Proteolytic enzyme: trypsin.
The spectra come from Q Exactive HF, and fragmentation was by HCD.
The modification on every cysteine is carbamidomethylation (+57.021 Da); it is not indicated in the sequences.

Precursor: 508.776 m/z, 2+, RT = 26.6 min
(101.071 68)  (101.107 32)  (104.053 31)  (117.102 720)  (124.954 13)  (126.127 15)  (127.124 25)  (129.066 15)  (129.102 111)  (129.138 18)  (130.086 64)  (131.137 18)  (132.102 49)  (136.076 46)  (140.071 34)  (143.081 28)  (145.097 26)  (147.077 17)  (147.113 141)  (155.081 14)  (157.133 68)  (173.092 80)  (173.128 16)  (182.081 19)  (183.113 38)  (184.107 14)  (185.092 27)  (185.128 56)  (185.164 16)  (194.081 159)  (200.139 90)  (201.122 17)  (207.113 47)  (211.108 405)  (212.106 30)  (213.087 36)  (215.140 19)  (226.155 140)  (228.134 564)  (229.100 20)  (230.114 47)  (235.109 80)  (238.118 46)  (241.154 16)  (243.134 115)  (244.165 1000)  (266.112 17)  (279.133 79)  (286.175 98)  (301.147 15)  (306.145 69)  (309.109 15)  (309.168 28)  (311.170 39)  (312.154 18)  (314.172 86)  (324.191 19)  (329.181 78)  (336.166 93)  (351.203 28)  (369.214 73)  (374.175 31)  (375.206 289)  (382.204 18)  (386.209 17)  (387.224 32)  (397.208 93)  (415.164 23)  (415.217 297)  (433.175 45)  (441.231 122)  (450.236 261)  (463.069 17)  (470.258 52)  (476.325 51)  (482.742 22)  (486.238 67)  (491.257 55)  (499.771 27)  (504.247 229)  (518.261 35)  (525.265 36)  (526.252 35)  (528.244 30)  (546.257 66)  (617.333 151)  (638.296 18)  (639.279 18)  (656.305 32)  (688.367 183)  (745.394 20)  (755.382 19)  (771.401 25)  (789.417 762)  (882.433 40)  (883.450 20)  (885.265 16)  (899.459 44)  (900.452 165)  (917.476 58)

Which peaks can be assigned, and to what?
y1: 147.113
y2: 244.165
y3: 375.206
y4: 504.247
y5: 617.333
y5(2+): 309.168
y6: 688.367
y7: 789.417
y8: 917.476
b2: 228.134
b3: 329.181
y1-18: 129.102
y1-17: 130.086
y2-18: 226.155
y4-18: 486.238
y7-18: 771.401
y7-18(2+): 386.209
y8-18: 899.459
y8-17: 900.452
y8-18(2+): 450.236
b2-17: 211.108
b3-18: 311.170
b3-17: 312.154
b4-18: 382.204
b7-18: 755.382
a2: 200.139
prec-18(2+): 499.771
int. TA-28: 145.097
int. TA-18: 155.081
int. AI-28: 157.133
int. TA: 173.092
int. AI: 185.128
int. IE-28: 215.140
int. MP: 229.100
int. QT: 230.114
int. IE: 243.134
int. TAI: 286.175
int. AIE: 314.172
int. IEM: 374.175
int. TAIE: 415.217
imm. Q: 101.071
imm. K: 101.107
imm. M: 104.053

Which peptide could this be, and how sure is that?
VQTAIEMPK
Match confidence: 99%
Alternatives: -